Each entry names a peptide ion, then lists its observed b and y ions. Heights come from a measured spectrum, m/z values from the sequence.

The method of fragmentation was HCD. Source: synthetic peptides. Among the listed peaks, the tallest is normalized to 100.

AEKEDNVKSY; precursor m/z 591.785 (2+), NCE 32
182.081 48 y1
201.087 32 b2
269.113 100 y2
329.182 8 b3
397.208 57 y3
457.733 5 b8 2+
458.225 16 b4
491.746 80 y8 2+
496.277 10 y4
501.249 57 b9 2+
556.267 17 y9 2+
573.251 22 b5
610.320 13 y5
687.294 27 b6
725.346 27 y6
786.363 74 b7
854.389 44 y7
914.458 29 b8
982.484 35 y8
1001.490 3 b9

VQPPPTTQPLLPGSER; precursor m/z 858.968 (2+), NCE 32
175.119 4 y1
228.134 5 b2
545.268 10 y5
648.351 9 y12 2+
658.352 3 y6
696.878 77 y13 2+
745.404 100 y14 2+
868.489 20 y8
996.547 5 y9
1097.595 4 y10
1295.695 22 y12
1392.748 10 y13
1489.801 10 y14

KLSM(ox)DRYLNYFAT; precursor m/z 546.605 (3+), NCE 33
120.066 100 y1
191.103 23 y2
242.186 5 b2
329.218 1 b3
338.171 1 y3
374.195 1 b6 2+
455.726 3 b7 2+
512.268 6 b8 2+
569.290 63 b9 2+
591.281 3 b5
650.821 60 b10 2+
724.356 14 b11 2+
747.382 1 b6
759.874 5 b12 2+
1023.529 1 b8
1137.572 3 b9
1300.635 2 b10